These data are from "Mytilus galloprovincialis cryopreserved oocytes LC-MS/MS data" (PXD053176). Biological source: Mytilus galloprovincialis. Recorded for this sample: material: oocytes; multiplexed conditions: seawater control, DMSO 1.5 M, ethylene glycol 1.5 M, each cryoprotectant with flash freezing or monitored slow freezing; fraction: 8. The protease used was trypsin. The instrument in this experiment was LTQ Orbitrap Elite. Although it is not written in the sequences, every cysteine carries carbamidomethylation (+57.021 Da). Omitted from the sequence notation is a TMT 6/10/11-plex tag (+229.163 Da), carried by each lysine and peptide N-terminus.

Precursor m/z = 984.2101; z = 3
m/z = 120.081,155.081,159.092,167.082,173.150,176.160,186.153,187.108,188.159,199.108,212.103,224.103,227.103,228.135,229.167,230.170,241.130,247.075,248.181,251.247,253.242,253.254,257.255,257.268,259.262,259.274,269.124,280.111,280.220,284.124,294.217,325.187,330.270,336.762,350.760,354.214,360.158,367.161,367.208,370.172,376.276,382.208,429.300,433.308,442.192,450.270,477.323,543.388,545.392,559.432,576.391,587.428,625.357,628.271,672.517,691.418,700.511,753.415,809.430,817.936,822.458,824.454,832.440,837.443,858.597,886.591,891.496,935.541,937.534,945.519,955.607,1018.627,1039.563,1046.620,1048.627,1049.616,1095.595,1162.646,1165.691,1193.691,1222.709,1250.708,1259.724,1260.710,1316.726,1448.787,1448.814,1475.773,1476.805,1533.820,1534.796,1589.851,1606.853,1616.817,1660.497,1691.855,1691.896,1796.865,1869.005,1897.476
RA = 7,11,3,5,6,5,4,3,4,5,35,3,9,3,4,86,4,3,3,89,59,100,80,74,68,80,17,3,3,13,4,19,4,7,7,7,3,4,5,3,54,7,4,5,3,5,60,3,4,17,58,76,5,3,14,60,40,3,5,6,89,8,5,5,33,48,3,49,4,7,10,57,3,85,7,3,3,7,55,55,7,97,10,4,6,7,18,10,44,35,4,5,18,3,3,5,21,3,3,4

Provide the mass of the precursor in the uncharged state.
That works out to 2949.608 Da: (m/z − 1.00728) × 3.

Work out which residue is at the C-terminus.
Lysine (K).

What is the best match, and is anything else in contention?
KIWCFGPEGTGPNLLMDVTK
Chance of being right: 0.99

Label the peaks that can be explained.
immonium F = 120.081, internal-GP = 155.081, immonium W = 159.092, internal-PE-CO = 199.108, internal-PN = 212.103, internal-PE = 227.103, internal-NL = 228.135, whole tag = 230.170, internal-MD = 247.075, internal-GPN = 269.124, internal-GPE = 284.124, b1^2 = 294.217, internal-PNL = 325.187, b2^2 = 350.760, internal-LMD = 360.158, internal-TGPN = 370.172, y1 = 376.276, internal-GPNL = 382.208, internal-PEGTG = 442.192, y2 = 477.323, a1 = 559.432, y3 = 576.391, b1 = 587.428, a2 = 672.517, y4 = 691.418, b2 = 700.511, b10-NH3^2 = 809.430, b10^2 = 817.936, y5 = 822.458, b11-H2O^2 = 837.443, a3 = 858.597, b3 = 886.591, y6 = 935.541, a4 = 1018.627, b4 = 1046.620, y7 = 1048.627, a5 = 1165.691, b5 = 1193.691, a6 = 1222.709, b6 = 1250.708, y9 = 1259.724, a8 = 1448.814, b8 = 1476.805, b9 = 1533.820, b11 = 1691.896